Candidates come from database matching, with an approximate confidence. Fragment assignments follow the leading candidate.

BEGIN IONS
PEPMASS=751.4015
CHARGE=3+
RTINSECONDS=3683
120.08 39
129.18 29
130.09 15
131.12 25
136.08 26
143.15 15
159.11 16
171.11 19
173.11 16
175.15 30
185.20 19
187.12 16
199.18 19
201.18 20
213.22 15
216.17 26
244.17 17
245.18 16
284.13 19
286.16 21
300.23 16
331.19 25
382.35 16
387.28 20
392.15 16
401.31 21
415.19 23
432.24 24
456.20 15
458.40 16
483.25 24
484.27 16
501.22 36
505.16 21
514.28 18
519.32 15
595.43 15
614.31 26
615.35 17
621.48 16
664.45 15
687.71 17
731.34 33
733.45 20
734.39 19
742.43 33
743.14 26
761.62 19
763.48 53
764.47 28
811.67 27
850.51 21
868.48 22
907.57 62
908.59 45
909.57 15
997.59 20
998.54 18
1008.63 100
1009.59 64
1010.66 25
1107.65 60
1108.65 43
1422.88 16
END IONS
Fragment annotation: y1 +R 175.15; y3 +LL 401.31; y3++ 201.18; y4 +G 458.40; y5 +H 595.43; y7 +PA 763.48; y7++ 382.35; y8 +S 850.51; y9 +G 907.57; y10 +T 1008.63; y11 +V 1107.65; y14 +SDI 1422.88; y15++ +V 761.62; b1 +(+57.02)-T 159.11; b2 +G 216.17; b3 +D 331.19; b4 +T 432.24; b5 +S 519.32; b7 +IV 731.34; b5-H2O 501.22; b6-H2O 614.31; b13-H2O++ 664.45; a1 131.12; y7 isotope 764.47; y9 isotope 908.59; y10 isotope 1009.59; y11 isotope 1108.65
Plausible peptides: {"(+57.02)-TGDTSIVVSDIVTGSPAHGLLR": 0.90}
Modified residues: carbamidomethylation on the N-terminus
Formula: C96H162N28O34
Precursor error: +0.8 ppm
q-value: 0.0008
Protein: Tight junction protein ZO-1-like (A0A913X555)
Neutral mass: 2251.183 Da

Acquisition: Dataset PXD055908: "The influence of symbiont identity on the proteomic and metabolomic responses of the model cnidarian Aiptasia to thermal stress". Species sampled: Exaiptasia diaphana. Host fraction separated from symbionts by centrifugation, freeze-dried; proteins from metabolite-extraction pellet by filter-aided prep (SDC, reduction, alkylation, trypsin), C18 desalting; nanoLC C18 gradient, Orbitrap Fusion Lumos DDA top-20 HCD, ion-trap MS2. Conditions of this sample: material: host tissue fraction (symbionts removed). The proteins had been digested by trypsin. Fragmentation by HCD; spectra measured on Orbitrap Fusion Lumos. MS2 resolution: low (0.5 m/z tolerance).